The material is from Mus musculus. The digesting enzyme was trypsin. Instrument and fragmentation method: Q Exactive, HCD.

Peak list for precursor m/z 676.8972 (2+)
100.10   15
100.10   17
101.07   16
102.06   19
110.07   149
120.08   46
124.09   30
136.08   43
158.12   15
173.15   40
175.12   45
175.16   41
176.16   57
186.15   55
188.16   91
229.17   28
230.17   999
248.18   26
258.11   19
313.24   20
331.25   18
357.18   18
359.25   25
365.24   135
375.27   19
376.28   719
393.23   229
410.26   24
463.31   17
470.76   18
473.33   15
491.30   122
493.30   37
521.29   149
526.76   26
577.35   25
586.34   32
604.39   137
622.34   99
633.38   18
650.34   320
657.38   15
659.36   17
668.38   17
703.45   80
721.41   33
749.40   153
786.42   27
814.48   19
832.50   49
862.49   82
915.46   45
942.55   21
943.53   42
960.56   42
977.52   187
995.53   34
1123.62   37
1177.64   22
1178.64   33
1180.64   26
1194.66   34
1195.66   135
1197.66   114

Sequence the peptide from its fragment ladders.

The 2+ precursor at m/z 676.8972 corresponds to a neutral mass of 1351.780 Da.

The y series is read from the C-terminus and starts from water plus a proton (19.018):
y1 376.28: +357.26 = K(+229.16)
y2 491.30: +115.02 = D
y3 604.39: +113.09 = L/I
y4 703.45: +99.06 = V
y5 832.50: +129.05 = E
y6 960.56: +128.06 = Q
What is left from the last y ion to MH+: 392.23 = Y with the terminal +229.16

b-ion ladder, read starting at the N-terminus, from a single proton (1.007):
b1 393.23: +392.22 = Y with the terminal +229.16
b2 521.29: +128.06 = Q
b3 650.34: +129.05 = E
b4 749.40: +99.06 = V
b5 862.49: +113.09 = L/I
b6 977.52: +115.03 = D
Whole peptide (MH+, less water) minus the last b ion: 357.26 = K(+229.16)

The matching peptide is (tmt)-YQEVLDK(tmt); 1351.775 Da is its calculated mass. The steps do not tell L from I, so the letters chosen there are not shown by the ladders.

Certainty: 99%
Annotated peaks:
376.28,y1
491.30,y2
604.39,y3
703.45,y4
832.50,y5
960.56,y6
393.23,b1
521.29,b2
650.34,b3
749.40,b4
862.49,b5
977.52,b6
359.25,y1-NH3
814.48,y5-H2O
942.55,y6-H2O
943.53,y6-NH3
365.24,a1
493.30,a2
622.34,a3
721.41,a4
668.38,p-NH3²⁺
258.11,internal QE
357.18,internal QEV
101.07,Imm-Q
102.06,Imm-E
136.08,Imm-Y
230.17,intact tag